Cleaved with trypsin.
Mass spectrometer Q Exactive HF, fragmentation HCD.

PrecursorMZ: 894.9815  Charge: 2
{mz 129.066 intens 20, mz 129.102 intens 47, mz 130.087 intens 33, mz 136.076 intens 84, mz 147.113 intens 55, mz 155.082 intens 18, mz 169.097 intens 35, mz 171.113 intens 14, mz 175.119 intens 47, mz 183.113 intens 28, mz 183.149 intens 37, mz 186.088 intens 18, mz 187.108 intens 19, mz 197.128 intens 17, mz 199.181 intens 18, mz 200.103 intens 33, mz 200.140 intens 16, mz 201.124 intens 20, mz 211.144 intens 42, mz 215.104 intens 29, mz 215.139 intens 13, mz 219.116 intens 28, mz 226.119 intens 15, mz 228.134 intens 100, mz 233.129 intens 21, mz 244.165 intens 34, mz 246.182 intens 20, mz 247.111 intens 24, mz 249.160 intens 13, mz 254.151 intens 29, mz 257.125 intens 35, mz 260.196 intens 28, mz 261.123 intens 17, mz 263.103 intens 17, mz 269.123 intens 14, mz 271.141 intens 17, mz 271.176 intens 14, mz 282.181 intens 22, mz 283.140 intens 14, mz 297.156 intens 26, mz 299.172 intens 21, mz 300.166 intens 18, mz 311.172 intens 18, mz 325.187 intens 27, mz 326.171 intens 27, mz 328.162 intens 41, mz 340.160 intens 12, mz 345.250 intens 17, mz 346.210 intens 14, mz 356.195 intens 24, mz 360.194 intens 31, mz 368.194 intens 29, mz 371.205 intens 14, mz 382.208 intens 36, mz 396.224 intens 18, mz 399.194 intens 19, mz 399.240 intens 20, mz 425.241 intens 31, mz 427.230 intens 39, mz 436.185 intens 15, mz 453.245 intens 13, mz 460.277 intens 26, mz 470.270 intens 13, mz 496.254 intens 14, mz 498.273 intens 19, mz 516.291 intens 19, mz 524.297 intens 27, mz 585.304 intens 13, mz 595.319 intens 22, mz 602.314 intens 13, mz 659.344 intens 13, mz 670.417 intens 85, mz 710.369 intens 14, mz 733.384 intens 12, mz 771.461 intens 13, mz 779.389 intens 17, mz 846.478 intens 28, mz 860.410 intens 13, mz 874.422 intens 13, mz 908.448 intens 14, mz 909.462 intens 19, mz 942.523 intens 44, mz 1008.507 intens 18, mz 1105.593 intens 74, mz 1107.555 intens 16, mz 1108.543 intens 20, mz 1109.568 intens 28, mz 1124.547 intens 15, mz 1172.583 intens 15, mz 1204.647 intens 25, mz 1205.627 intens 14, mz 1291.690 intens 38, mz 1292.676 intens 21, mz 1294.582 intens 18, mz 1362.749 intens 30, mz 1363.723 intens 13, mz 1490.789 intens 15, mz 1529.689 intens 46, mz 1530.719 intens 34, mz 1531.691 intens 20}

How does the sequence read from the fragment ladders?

At charge 2+, a precursor m/z of 894.9815 gives a neutral mass of 1787.948 Da.

y fragments, read from the C-terminus, starting with one water and one proton (19.018):
y1 147.113: +128.095 = K
y2 246.182: +99.069 = V
y3 345.250: +99.068 = V
y4 460.277: +115.027 = D
y6 670.417: +210.140 = possibly L/I + P (order not shown)
y7 771.461: +101.044 = T
y9 942.523: +171.062 = possibly G + N (order not shown)
y10 1105.593: +163.070 = Y
y11 1204.647: +99.054 = V
y12 1291.690: +87.043 = S
y ion 1490.789: +199.099 = possibly A + Q (order not shown)
From: last y ion; to: whole peptide (MH+); difference: 298.17 = a gap that this step does not resolve

b series from the N-terminal end, starting value H+ (1.007):
b ion 129.066: +128.059 = possibly Q, or A + G (order not shown)
b ion 228.134: +99.068 = V
b ion 299.172: +71.038 = A
b ion 356.195: +57.023 = G
b ion 427.230: +71.035 = A
b ion 498.273: +71.043 = A
b ion 585.304: +87.031 = S

These steps get as far as (128.059 Da)VAGAASVY(171.062 Da)T(210.140 Da)DVVK, leaving the gaps open.

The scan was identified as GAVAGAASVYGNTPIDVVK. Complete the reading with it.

128.059 Da is GA, whose residues add up to 128.059.
171.062 Da is GN, whose residues add up to 171.064.
210.140 Da is PI, whose residues add up to 210.137.
Total: 1787.942 Da calculated, 1787.948 Da from the precursor.

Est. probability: 99%
Fragment ions: 129.066 (b2) | 129.102 (y1-H2O) | 130.087 (y1-NH3) | 136.076 (imm Y) | 147.113 (y1) | 200.103 (internal-AGA) | 200.140 (a3) | 228.134 (b3) | 246.182 (y2) | 271.141 (internal-AGAA) | 271.176 (a4) | 299.172 (b4) | 326.171 (internal-PID) | 345.250 (y3) | 356.195 (b5) | 425.241 (internal-PIDV) | 427.230 (b6) | 436.185 (internal-YGNT) | 460.277 (y4) | 470.270 (a7) | 498.273 (b7) | 585.304 (b8) | 670.417 (y6) | 771.461 (y7) | 942.523 (y9) | 1105.593 (y10) | 1204.647 (y11) | 1291.690 (y12) | 1490.789 (y15)